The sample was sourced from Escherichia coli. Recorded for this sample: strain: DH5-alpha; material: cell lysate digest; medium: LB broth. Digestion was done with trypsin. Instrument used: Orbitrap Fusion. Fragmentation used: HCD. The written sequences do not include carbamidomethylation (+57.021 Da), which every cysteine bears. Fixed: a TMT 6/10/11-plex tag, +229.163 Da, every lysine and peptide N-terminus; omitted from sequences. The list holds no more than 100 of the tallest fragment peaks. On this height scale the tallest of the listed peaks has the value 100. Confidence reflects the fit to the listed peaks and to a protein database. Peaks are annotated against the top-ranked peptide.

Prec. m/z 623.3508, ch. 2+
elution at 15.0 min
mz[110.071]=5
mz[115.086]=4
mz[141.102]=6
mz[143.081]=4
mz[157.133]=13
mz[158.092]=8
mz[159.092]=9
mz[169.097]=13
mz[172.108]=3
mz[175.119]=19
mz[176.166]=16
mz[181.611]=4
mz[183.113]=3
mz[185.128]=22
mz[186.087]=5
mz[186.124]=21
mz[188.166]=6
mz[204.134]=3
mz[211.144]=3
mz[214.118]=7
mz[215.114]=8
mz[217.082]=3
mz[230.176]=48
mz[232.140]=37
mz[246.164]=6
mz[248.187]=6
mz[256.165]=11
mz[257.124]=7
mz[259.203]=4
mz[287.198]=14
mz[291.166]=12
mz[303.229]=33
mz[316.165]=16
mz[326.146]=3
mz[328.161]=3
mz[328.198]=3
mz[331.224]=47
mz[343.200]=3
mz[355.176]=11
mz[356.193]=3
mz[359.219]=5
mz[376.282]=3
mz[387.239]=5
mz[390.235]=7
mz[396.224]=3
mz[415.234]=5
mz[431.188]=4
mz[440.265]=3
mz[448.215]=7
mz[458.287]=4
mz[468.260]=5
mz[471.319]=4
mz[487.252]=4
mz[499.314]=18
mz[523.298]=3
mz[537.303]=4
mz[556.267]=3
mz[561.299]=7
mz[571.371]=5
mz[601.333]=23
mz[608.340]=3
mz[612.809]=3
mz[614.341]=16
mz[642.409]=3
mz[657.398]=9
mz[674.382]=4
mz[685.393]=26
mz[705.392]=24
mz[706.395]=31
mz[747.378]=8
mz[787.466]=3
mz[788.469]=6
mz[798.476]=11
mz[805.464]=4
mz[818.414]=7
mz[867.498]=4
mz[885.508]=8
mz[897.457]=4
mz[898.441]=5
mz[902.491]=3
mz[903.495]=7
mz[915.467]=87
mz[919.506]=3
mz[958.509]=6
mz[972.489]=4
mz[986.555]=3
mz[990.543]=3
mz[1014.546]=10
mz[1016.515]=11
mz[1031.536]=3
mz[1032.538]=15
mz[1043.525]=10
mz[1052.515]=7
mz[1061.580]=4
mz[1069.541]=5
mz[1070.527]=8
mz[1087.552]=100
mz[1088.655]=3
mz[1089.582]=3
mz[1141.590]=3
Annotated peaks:
y1 +R 175.119
y2 +G 232.140
y4 +SE 448.215
y5 +L 561.299
y6 +W 747.378
y7 +A 818.414
y8 +P 915.467
b4 685.393
b5 +L 798.476
b6 +S 885.508
b7 +E 1014.546
y1-NH3 158.092
y2-NH3 215.114
y4-NH3 431.188
y8-H2O 897.457
y8-NH3 898.441
b6-H2O 867.498
a7 986.555
precursor-H2O^2 614.341
PAW internal 355.176
PAWL internal 468.260
imm(W) 159.092
Peptide candidates: {"TPAWLSEGR": "99%"}
Mods: only the fixed ones
Formula: C53[13C]4H89N14[15N]O16
Share of listed intensity explained: 29%
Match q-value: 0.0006
Order not fixed by the main ion series: none